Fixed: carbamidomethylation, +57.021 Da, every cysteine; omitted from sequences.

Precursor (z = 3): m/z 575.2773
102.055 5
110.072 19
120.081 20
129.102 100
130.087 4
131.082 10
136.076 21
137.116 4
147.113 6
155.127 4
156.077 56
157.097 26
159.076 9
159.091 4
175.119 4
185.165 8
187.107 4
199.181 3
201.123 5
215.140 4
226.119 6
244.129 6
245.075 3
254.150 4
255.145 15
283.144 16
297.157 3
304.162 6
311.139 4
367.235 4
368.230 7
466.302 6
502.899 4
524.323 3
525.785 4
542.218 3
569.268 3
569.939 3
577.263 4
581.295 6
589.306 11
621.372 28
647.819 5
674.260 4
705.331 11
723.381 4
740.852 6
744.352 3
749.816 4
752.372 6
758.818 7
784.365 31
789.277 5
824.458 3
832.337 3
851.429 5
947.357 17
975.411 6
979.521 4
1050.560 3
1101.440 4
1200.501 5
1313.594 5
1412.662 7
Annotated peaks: 156.08: y1+, 255.15: y2+, 368.23: y3+, 524.32: y5+, 621.37: y6+, 851.43: y8+, 979.52: y9+, 1050.56: y10+, 525.79: y10++, 647.82: y12++, 705.33: y13++, 740.85: y14++, 784.37: y15++, 157.10: b2+, 244.13: b3+, 674.26: b7+, 1200.50: b12+, 581.30: y11-H2O++, 226.12: b3-H2O+, 297.16: b4-H2O+, 129.10: a2+, 569.27: prec-H2O+++, 131.08: internal-SA-CO, 159.08: internal-SA, 187.11: internal-VS, 245.08: internal-DE, 254.15: internal-PGV, 367.24: internal-PGVL, 466.30: internal-PGVLV, 102.06: immonium E, 110.07: immonium H
Shortlist:
1. GVSADDEAKDDPGVLVH (prob. 99%)
Error: +2.3 ppm | Matched intensity: 65% | Source protein: Nephronectin (NPNT, Q6UXI9) | Position in protein: 404-420 | Organism: Homo sapiens

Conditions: Material from Homo sapiens was analysed. Experimental condition: material: prostate tissue, FFPE radical prostatectomy; extract: whole cell protein extract, FASP digest; method: super-SILAC spike-in, SAX fractionation, Q Exactive. The fragments were produced by HCD.